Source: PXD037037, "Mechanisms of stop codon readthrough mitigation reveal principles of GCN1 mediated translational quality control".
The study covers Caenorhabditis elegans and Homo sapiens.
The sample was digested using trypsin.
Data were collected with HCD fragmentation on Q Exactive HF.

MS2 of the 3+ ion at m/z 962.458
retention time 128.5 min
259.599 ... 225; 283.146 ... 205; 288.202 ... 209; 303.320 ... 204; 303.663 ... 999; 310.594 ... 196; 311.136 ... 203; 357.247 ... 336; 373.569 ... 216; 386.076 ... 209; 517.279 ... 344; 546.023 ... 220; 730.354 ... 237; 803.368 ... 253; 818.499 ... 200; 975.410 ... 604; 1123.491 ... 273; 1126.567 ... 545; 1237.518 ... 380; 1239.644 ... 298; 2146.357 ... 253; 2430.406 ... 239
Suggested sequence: VLGTLENGNLDLYFVDFGDNGDC(+57.02)PLK
Match confidence: 90%
Not ruled out: none found
Modifications: carbamidomethylation on C23
Calculated monoisotopic mass: 2884.3589 Da
Bonds covered: 7 of 25
Organism: Homo sapiens
Order taken from the database: V1-D11, Y13-V15, D16-F17, G18-D19, N20-D22, P24-K26
Explained peaks:
357.247: y3+
517.279: y4+
803.368: y7+
975.410: y9+
1237.518: y11+
1126.567: b11+
1239.644: b12+
311.136: int YF